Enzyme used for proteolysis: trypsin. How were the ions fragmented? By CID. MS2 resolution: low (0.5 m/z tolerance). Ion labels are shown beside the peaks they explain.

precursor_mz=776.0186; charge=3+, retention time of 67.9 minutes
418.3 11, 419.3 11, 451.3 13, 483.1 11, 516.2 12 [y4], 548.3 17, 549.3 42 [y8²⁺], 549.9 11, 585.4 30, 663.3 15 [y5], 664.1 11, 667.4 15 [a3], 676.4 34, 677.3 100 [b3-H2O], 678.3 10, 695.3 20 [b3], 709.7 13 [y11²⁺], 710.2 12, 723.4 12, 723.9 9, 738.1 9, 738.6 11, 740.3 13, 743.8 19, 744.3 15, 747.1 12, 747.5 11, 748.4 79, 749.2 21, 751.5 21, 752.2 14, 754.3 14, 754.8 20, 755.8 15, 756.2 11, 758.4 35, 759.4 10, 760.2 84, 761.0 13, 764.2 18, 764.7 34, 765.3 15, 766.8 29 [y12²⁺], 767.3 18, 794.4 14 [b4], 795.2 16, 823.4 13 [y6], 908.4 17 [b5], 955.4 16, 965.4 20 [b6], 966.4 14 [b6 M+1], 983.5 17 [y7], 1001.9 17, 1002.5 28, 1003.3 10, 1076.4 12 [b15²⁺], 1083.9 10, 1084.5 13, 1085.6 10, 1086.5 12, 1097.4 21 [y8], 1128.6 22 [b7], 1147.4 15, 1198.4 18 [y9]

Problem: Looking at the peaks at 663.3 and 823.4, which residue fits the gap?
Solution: The difference is 160.1, which corresponds to cysteine (C) with carbamidomethylation, residue mass 160.0.

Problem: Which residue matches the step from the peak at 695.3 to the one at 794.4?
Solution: Peak-to-peak difference 99.1; matches valine (V), residue mass 99.1.

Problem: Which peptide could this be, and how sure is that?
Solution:
1) (+304.21)-FENVNGYTNC(+57.02)C(+57.02)FGFHR | confident, 99%

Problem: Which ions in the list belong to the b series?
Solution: b3, b4, b5, b6, b7 and b15.

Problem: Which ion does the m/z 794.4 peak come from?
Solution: Identity of m/z 794.4: b4 - the first 4 residues (FENV), charge 1+.

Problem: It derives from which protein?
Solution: Asparagine synthetase [glutamine-hydrolyzing] (ASNS, P08243), residues 34 to 49.

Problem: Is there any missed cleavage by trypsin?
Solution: No missed sites.